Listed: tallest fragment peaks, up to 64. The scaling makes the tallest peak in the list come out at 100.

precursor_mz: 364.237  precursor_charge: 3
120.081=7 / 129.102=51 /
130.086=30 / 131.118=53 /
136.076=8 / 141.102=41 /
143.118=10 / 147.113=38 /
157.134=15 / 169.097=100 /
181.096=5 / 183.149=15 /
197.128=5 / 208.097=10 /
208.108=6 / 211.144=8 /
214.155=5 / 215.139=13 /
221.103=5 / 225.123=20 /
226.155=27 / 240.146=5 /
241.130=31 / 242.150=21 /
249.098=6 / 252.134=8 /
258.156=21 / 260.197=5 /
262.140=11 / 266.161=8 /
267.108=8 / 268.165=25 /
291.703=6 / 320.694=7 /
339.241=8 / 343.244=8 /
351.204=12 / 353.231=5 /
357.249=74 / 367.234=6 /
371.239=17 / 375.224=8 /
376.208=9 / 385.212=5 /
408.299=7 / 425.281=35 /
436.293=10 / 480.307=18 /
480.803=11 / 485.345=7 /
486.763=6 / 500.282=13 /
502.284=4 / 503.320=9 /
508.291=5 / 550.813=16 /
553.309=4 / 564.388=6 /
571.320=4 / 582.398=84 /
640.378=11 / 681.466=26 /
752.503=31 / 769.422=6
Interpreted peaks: {"147.113": "y1", "260.197": "y2", "357.249": "y3", "485.345": "y4", "582.398": "y5", "291.703": "y5²⁺", "681.466": "y6", "752.503": "y7", "425.281": "y8²⁺", "242.150": "b2", "129.102": "y1-H2O", "130.086": "y1-NH3", "339.241": "y3-H2O", "480.803": "y9-NH3²⁺", "225.123": "b2-NH3", "214.155": "a2", "268.165": "int PAV", "436.293": "int PKPI"}
Likeliest peptide: IQPAVPKPIK, very strong
PTMs: none; Chemical formula: C52H91N13O12; Theoretical neutral mass: 1089.6910 Da; Intensity explained: 44%; Taxon: Trichoplusia ni; Measured neutral mass: 1089.689 Da

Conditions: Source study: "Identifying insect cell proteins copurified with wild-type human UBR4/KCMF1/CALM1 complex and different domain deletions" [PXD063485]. The specimen is from Trichoplusia ni. Sample details: strain: High Five cells; material: purified recombinant human UBR4/KCMF1/CALM1 complex with copurified insect proteins; extract: HisTrap affinity and size-exclusion purification. Protease: trypsin. Tandem mass spectra were obtained on Orbitrap Exploris 480 by means of HCD fragmentation.